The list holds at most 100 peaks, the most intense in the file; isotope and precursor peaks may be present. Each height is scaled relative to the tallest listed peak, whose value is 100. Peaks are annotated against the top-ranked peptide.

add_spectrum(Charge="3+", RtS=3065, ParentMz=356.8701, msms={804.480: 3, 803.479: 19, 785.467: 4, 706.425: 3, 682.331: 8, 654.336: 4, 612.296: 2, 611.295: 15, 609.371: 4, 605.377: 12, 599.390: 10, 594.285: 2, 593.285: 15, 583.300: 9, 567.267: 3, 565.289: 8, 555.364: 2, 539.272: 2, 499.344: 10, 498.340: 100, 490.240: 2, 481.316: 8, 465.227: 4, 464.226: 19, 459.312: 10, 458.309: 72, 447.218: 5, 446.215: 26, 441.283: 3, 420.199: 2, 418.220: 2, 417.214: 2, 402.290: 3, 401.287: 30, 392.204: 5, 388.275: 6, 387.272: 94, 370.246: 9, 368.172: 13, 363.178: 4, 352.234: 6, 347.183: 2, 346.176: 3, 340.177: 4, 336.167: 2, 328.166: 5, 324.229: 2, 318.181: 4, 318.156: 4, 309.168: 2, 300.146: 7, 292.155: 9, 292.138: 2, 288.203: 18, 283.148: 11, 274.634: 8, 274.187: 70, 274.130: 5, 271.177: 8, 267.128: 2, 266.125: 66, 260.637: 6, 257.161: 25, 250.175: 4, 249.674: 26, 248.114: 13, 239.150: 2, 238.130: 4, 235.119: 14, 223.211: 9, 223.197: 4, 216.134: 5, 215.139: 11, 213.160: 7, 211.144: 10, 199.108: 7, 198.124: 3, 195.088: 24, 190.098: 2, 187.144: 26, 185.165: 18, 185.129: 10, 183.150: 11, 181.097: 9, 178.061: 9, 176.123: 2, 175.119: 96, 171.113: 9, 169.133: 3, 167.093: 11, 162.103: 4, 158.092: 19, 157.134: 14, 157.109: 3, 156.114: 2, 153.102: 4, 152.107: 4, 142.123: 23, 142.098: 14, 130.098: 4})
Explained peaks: 175.119 y1 +R, 274.187 y2 +V, 387.272 y3 +L, 458.309 y4 +A, 605.377 y5 +F, 706.425 y6 +T, 803.479 y7 +P, 266.125 b3 +AGH, 363.178 b4 +P, 464.226 b5 +T, 611.295 b6 +F, 682.331 b7 +A, 157.109 y1-H2O, 158.092 y1-NH3, 257.161 y2-NH3, 370.246 y3-NH3, 441.283 y4-NH3, 785.467 y7-H2O, 248.114 b3-H2O, 446.215 b5-H2O, 593.285 b6-H2O, 238.130 a3, 583.300 a6, 654.336 a7, 157.134 internal AL-CO, 167.093 internal GH-CO, 171.113 internal PT-CO, 181.097 internal PT-H2O, 185.129 internal AL, 185.165 internal LV-CO, 195.088 internal GH, 199.108 internal PT, 213.160 internal LV, 235.119 internal HP, 318.156 internal HPT-H2O, 328.166 internal PTF-H2O, 336.167 internal HPT, 346.176 internal PTF, 417.214 internal PTFA, 176.123 y1 isotope, 267.128 b3 isotope, 388.275 y3 isotope, 447.218 b5-H2O isotope, 459.312 y4 isotope, 465.227 b5 isotope, 594.285 b6-H2O isotope, 612.296 b6 isotope, 804.480 y7 isotope
Suggested sequence: AGHPTFALVR
Confidence: secure, 99%
Mods: none
Error: +0.8 ppm
Organism: Cajanus cajan
Measured neutral mass: 1067.588 Da

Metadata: The origin of the sample is Cajanus cajan. Recorded for this sample: material: leaf. For digestion, trypsin was used. Run on Q Exactive HF.